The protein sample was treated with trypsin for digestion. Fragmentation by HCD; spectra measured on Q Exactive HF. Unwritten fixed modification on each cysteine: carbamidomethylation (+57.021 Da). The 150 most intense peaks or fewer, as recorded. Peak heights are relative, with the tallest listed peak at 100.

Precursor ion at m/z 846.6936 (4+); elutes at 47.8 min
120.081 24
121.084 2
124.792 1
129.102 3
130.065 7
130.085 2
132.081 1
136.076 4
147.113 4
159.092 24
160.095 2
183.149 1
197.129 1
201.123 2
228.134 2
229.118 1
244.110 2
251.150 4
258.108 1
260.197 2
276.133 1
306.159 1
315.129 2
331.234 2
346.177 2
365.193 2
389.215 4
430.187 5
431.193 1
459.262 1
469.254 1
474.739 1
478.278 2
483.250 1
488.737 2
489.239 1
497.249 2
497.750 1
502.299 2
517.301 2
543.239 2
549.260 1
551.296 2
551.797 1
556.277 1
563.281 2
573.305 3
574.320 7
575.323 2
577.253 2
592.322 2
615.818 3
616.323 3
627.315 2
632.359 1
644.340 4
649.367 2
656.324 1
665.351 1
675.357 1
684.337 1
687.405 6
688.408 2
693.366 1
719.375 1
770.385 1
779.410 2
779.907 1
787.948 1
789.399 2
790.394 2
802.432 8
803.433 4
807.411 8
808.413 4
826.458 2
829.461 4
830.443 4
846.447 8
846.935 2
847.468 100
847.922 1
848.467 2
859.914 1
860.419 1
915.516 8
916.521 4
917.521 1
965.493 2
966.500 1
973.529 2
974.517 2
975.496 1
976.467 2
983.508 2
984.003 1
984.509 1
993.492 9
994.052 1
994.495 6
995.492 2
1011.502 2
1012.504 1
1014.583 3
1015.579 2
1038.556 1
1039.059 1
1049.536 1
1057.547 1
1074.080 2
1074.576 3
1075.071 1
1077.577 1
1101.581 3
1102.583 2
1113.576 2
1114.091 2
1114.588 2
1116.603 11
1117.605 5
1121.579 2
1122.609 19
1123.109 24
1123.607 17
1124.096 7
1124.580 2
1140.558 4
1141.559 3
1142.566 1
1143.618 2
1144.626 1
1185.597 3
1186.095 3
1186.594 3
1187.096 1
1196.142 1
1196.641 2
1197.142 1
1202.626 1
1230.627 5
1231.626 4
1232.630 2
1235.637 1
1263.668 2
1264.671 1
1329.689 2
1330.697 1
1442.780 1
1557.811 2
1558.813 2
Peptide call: LHNLNTNWFPAGSRPFIFQEVIDLGGEAIK (0.99)
Modifications: none
Molecular formula: C157H235N41O43
Precursor mass error: -0.3 ppm
Backbone bonds with an ion: 22 of 29
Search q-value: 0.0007
Protein: Alpha-amylase (Q7M328)
Neutral mass: 3382.745 Da
Peaks accounted for:
mz,ion
1123.109,y21²⁺+i
159.092,immonium W
120.081,immonium F
1122.609,y21²⁺
1123.607,y21²⁺+2i
993.492,b8
802.432,y8
807.411,b7
915.516,y9
574.320,y6
687.405,y7
994.495,b8+i
803.433,y8+i
916.521,y9+i
1140.558,b9
251.150,b2
147.113,y1
808.413,b7+i
129.102,y1-H2O
1186.594,b20²⁺+2i
1186.095,b20²⁺+i
1014.583,y10
1185.597,b20²⁺
1074.576,y20²⁺+i
1141.559,b9+i
331.234,y3
1143.618,y11
160.095,immonium W+i
688.408,y7+i
365.193,b3
497.249,b8²⁺
995.492,b8+2i
121.084,immonium F+i
201.123,internal EV-CO
976.467,b8-NH3
260.197,y2
965.493,a8
789.399,b7-H2O
592.322,b5
488.737,b8-NH3²⁺
517.301,y5
575.323,y6+i
315.129,internal GGEA
130.085,y1-NH3
478.278,b4
1196.641,y22²⁺+i
1074.080,y20²⁺
1015.579,y10+i
983.508,b17²⁺
228.134,internal NL
1144.626,y11+i
497.750,b8²⁺+i
693.366,b6
984.003,b17²⁺+i
258.108,internal QE
1039.059,y19²⁺+i
229.118,internal EV
966.500,a8+i
1142.566,b9+2i
276.133,internal FQ
975.496,b26³⁺
1187.096,b20²⁺+3i
489.239,b8-NH3²⁺+i
1197.142,y22²⁺+2i
675.357,b6-H2O
1075.071,y20²⁺+2i
917.521,y9+2i
469.254,internal PAGSR
1196.142,y22²⁺
984.509,b17²⁺+2i
1038.556,y19²⁺